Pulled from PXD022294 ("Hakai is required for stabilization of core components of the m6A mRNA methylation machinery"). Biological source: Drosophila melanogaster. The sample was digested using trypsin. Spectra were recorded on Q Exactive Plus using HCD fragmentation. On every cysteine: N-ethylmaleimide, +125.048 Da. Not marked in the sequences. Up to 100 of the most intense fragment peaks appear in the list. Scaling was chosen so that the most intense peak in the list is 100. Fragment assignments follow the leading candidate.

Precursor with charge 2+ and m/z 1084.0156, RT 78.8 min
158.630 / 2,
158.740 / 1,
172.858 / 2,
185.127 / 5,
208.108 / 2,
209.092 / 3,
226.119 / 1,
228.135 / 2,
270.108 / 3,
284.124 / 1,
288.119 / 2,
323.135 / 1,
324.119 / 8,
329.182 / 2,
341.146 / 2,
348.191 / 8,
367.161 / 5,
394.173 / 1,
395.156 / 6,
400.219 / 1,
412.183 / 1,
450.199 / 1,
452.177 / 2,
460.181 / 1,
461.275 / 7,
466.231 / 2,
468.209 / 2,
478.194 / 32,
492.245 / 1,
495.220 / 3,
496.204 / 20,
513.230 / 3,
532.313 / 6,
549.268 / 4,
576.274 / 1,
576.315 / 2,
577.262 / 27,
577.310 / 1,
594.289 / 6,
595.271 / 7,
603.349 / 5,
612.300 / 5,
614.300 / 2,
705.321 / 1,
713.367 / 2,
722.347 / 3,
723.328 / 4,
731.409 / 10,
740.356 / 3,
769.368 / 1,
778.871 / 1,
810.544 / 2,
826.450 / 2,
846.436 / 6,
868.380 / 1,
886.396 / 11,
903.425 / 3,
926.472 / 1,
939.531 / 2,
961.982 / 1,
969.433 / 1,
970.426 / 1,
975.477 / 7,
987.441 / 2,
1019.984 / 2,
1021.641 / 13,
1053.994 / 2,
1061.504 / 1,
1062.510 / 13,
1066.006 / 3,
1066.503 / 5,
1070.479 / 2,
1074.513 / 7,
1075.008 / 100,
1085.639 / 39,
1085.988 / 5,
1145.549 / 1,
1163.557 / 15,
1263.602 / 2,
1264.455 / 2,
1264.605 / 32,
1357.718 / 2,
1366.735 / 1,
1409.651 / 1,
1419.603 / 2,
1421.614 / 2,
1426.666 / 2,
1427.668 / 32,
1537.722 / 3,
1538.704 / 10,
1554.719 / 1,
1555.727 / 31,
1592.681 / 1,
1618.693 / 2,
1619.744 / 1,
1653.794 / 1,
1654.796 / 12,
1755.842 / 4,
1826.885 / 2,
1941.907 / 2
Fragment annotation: [(185.127, "y1 +R(+10.01)"), (348.191, "y2 +Y"), (461.275, "y3 +L"), (532.313, "y4 +A"), (603.349, "y5 +A"), (731.409, "y6 +Q"), (846.436, "y7 +D"), (975.477, "y8 +E"), (1062.510, "y9 +S"), (1163.557, "y10 +T"), (1264.605, "y11 +T"), (1427.668, "y12 +Y"), (1555.727, "y13 +Q"), (1654.796, "y14 +V"), (1755.842, "y15 +T"), (1826.885, "y16 +A"), (1941.907, "y17 +D"), (1019.984, "y18^2 +P"), (226.119, "b2 +QP"), (341.146, "b3 +D"), (412.183, "b4 +A"), (513.230, "b5 +T"), (612.300, "b6 +V"), (740.356, "b7 +Q"), (903.425, "b8 +Y"), (1145.549, "y10-H2O"), (1409.651, "y12-H2O"), (1537.722, "y13-H2O"), (1538.704, "y13-NH3"), (769.368, "y13-H2O^2"), (208.108, "b2-H2O"), (209.092, "b2-NH3"), (323.135, "b3-H2O"), (324.119, "b3-NH3"), (394.173, "b4-H2O"), (395.156, "b4-NH3"), (495.220, "b5-H2O"), (496.204, "b5-NH3"), (594.289, "b6-H2O"), (595.271, "b6-NH3"), (722.347, "b7-H2O"), (723.328, "b7-NH3"), (886.396, "b8-NH3"), (987.441, "b9-NH3"), (1419.603, "b13-NH3"), (1618.693, "b15-NH3"), (1075.008, "p-H2O^2"), (228.135, "internal VQ"), (270.108, "internal DAT-H2O"), (284.124, "internal PDA"), (288.119, "internal DAT"), (329.182, "internal TVQ"), (400.219, "internal ATVQ"), (492.245, "internal TVQY")]
Possible identities:
1. QPDATVQYTTSEDQAALYR(+10.01): 99%
Chemical formula: C86[13C]6H141N21[15N]4O35
Calculated monoisotopic mass: 2166.0105 Da
Bond coverage: 18 of 18
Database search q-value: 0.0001
From protein: Peroxisomal multifunctional enzyme type 2 (Mfe2, Q9VXJ0)
Taxon: Drosophila melanogaster